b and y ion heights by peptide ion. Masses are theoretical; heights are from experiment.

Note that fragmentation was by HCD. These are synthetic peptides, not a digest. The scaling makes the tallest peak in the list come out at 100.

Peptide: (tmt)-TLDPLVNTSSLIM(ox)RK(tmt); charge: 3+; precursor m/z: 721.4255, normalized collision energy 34
	331.22 → 18.75 b1
	376.28 → 12.50 y1
	444.30 → 12.50 b2
	559.33 → 100.00 b3
	769.47 → 12.50 b5
	802.47 → 12.50 y12^2+
	868.53 → 6.25 b6

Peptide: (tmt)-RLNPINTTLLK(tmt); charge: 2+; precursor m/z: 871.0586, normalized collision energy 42
	376.28 → 100.00 y1
	386.27 → 37.01 b1
	489.36 → 37.01 y2
	499.36 → 13.00 b2
	570.34 → 9.00 b8^2+
	602.44 → 14.00 y3
	613.40 → 22.00 b3
	703.49 → 15.00 y4
	804.54 → 7.00 y5
	918.58 → 12.00 y6
	937.58 → 12.00 b6
	1128.72 → 10.00 y8

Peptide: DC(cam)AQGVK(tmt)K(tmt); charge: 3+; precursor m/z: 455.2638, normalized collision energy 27
	276.06 → 28.00 b2
	347.10 → 7.00 b3
	367.27 → 20.00 y2^2+
	376.28 → 10.00 y1
	416.80 → 11.00 y3^2+
	445.32 → 93.99 y4^2+
	509.34 → 66.99 y5^2+
	544.86 → 100.00 y6^2+

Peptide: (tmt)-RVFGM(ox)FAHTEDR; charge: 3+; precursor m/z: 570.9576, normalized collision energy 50
	175.12 → 100.00 y1
	193.64 → 20.00 b1^2+
	243.17 → 1.00 b2^2+
	290.15 → 35.01 y2
	316.71 → 3.00 b3^2+
	329.15 → 3.00 y5^2+
	345.22 → 11.00 b4^2+
	364.67 → 1.00 y6^2+
	386.27 → 12.00 b1
	418.74 → 3.00 b5^2+
	419.19 → 18.99 y3
	485.34 → 3.00 b2
	520.24 → 26.00 y4
	632.41 → 3.00 b3
	657.30 → 11.00 y5
	689.43 → 10.00 b4
	728.33 → 7.00 y6
	836.47 → 2.00 b5

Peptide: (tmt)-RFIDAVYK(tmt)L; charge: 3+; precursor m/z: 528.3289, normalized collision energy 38
	193.64 → 5.00 b1^2+
	267.17 → 4.00 b2^2+
	323.72 → 2.00 b3^2+
	381.23 → 100.00 b4^2+
	416.75 → 18.01 b5^2+
	466.28 → 13.00 b6^2+
	489.36 → 22.00 y2
	547.81 → 5.00 b7^2+
	646.42 → 1.00 b3
	652.42 → 26.00 y3
	726.44 → 1.00 b8^2+
	751.49 → 5.00 y4
	761.45 → 7.00 b4
	822.53 → 14.00 y5
	832.49 → 5.00 b5
	931.56 → 4.00 b6
	937.56 → 1.00 y6
	1094.62 → 2.00 b7

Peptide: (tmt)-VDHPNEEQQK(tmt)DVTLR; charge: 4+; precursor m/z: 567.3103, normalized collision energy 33
	175.12 → 15.00 y1
	291.17 → 9.00 b3^2+
	329.24 → 4.00 b1
	389.25 → 6.00 y3
	396.71 → 12.00 b5^2+
	444.27 → 64.99 b2
	461.24 → 9.00 b6^2+
	480.81 → 12.00 y6^2+
	488.32 → 14.00 y4
	525.76 → 7.00 b7^2+
	544.83 → 18.01 y7^2+
	562.64 → 75.98 y12^3+
	581.32 → 100.00 b3
	589.79 → 1.00 b8^2+
	593.64 → 5.00 b11^3+
	603.35 → 10.00 y5
	608.33 → 1.00 y13^3+
	608.86 → 29.00 y8^2+
	626.66 → 2.00 b12^3+
	660.35 → 2.00 b13^3+
	673.39 → 28.00 y9^2+
	678.38 → 2.00 b4
	698.04 → 4.00 b14^3+
	737.91 → 43.99 y10^2+
	794.93 → 58.98 y11^2+
	843.45 → 25.00 y12^2+
	969.50 → 2.00 y14^2+

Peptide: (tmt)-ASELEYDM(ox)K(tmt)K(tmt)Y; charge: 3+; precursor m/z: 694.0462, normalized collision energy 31
	301.21 → 36.35 b1
	388.24 → 18.18 b2
	448.80 → 18.18 y3^2+
	517.28 → 54.54 b3
	522.32 → 81.84 y4^2+
	539.34 → 27.27 y2
	630.37 → 45.46 b4
	661.36 → 18.18 y6^2+
	759.41 → 54.54 b5
	782.43 → 9.09 y8^2+
	890.47 → 9.09 y10^2+
	1037.50 → 100.00 b7

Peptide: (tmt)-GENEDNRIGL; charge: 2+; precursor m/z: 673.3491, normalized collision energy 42
	132.10 → 5.00 y1
	189.12 → 9.00 y2
	287.19 → 16.00 b1
	302.21 → 5.00 y3
	416.23 → 23.00 b2
	458.31 → 6.00 y4
	522.75 → 25.00 b7^2+
	530.28 → 23.00 b3
	572.35 → 100.00 y5
	607.80 → 3.00 b9^2+
	659.32 → 27.00 b4
	687.38 → 10.00 y6
	774.35 → 68.99 b5
	816.42 → 3.00 y7
	888.39 → 15.00 b6
	930.46 → 10.00 y8
	1059.51 → 3.00 y9

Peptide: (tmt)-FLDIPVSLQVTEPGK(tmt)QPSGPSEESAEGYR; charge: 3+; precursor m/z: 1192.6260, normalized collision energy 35
	175.12 → 9.00 y1
	377.24 → 17.00 b1
	395.20 → 14.00 y3
	490.32 → 9.00 b2
	524.25 → 1.00 y4
	595.28 → 3.00 y5
	605.35 → 100.00 b3
	682.32 → 10.00 y6
	683.30 → 2.00 y13^2+
	718.43 → 50.00 b4
	811.36 → 7.00 y7
	815.49 → 5.00 b5
	914.55 → 11.00 b6
	925.96 → 3.00 y15^2+
	954.47 → 2.00 y16^2+
	1001.59 → 12.00 b7
	1002.99 → 52.98 y17^2+
	1042.11 → 9.00 b15^2+
	1067.52 → 5.00 y18^2+
	1106.14 → 11.00 b16^2+
	1114.67 → 6.00 b8
	1118.04 → 7.00 y19^2+
	1124.49 → 8.00 y10
	1167.57 → 5.00 y20^2+
	1181.51 → 9.00 y11
	1231.60 → 7.00 y21^2+
	1242.73 → 7.00 b9
	1268.54 → 3.00 y12
	1288.15 → 2.00 y22^2+
	1331.66 → 7.00 y23^2+
	1341.80 → 4.00 b10
	1365.59 → 39.99 y13
	1381.20 → 2.00 y24^2+
	1429.72 → 25.00 y25^2+
	1442.85 → 2.00 b11
	1486.26 → 6.00 y26^2+
	1493.65 → 4.00 y14
	1543.78 → 3.00 y27^2+
	1571.89 → 5.00 b12
	1591.34 → 2.00 b26^2+
	1701.38 → 2.00 b28^2+

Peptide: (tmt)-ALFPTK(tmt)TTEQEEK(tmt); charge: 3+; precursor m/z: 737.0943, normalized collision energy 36
	301.21 → 66.65 b1
	376.28 → 41.67 y1
	414.29 → 83.35 b2
	505.32 → 25.00 y2
	558.86 → 25.00 b6^2+
	561.36 → 83.35 b3
	609.39 → 16.66 b7^2+
	634.36 → 16.66 y3
	659.91 → 16.66 b8^2+
	724.43 → 25.00 b9^2+
	762.42 → 25.00 y4
	788.46 → 16.66 b10^2+
	824.96 → 100.00 y10^2+
	852.98 → 16.66 b11^2+
	891.46 → 16.66 y5
	898.50 → 41.67 y11^2+
	917.50 → 16.66 b12^2+
	955.04 → 33.33 y12^2+
	992.51 → 16.66 y6
	1093.56 → 25.00 y7
	1648.92 → 8.33 y10

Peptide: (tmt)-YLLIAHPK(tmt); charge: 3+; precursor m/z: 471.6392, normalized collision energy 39
	237.17 → 9.00 y2^2+
	305.70 → 4.00 y3^2+
	376.28 → 23.00 y1
	393.23 → 13.00 b1
	473.33 → 100.00 y2
	506.32 → 31.01 b2
	610.39 → 2.00 y3
	619.40 → 52.00 b3
	681.42 → 2.00 y4
	732.49 → 27.00 b4
	803.52 → 16.00 b5

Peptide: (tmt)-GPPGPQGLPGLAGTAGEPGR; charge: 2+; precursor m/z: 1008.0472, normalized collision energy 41
	175.12 → 28.00 y1
	232.14 → 2.00 y2
	287.19 → 85.99 b1
	329.19 → 100.00 y3
	384.24 → 29.00 b2
	458.24 → 3.00 y4
	481.30 → 3.00 b3
	515.26 → 10.00 y5
	538.32 → 27.00 b4
	541.78 → 2.00 y12^2+
	586.29 → 12.00 y6
	635.37 → 3.00 b5
	687.34 → 5.00 y7
	744.36 → 11.00 y8
	763.43 → 11.00 b6
	815.40 → 9.00 y9
	816.43 → 4.00 y18^2+
	820.45 → 27.00 b7
	864.96 → 12.00 y19^2+
	928.48 → 3.00 y10
	933.54 → 22.00 b8
	985.51 → 6.00 y11
	1082.56 → 56.01 y12
	1087.61 → 3.00 b10
	1195.64 → 5.00 y13
	1200.69 → 2.00 b11
	1252.66 → 9.00 y14
	1477.78 → 4.00 y16
	1534.80 → 5.00 y17
	1631.85 → 4.00 y18
	1728.90 → 1.00 y19

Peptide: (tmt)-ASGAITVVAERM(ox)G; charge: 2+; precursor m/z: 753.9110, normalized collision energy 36
	223.07 → 10.25 y2
	301.21 → 71.78 b1
	379.18 → 10.25 y3
	388.24 → 35.89 b2
	445.26 → 20.51 b3
	516.30 → 61.52 b4
	629.38 → 100.00 b5
	642.88 → 71.78 b11^2+
	716.40 → 7.69 b12^2+
	730.43 → 71.78 b6
	829.50 → 76.90 b7
	878.44 → 7.69 y8
	928.57 → 58.98 b8
	999.60 → 28.20 b9
	1128.65 → 33.33 b10
	1206.61 → 2.56 y12

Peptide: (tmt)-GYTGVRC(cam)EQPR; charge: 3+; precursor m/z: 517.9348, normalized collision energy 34
	175.12 → 54.98 y1
	272.17 → 28.00 y2
	400.23 → 32.01 y3
	432.25 → 23.00 b6^2+
	450.26 → 11.00 b2
	472.74 → 3.00 y7^2+
	501.25 → 7.00 y8^2+
	529.27 → 15.00 y4
	551.30 → 8.00 b3
	576.79 → 66.02 b8^2+
	608.32 → 58.01 b4
	633.31 → 6.00 y10^2+
	640.82 → 100.00 b9^2+
	689.30 → 42.99 y5
	707.39 → 17.00 b5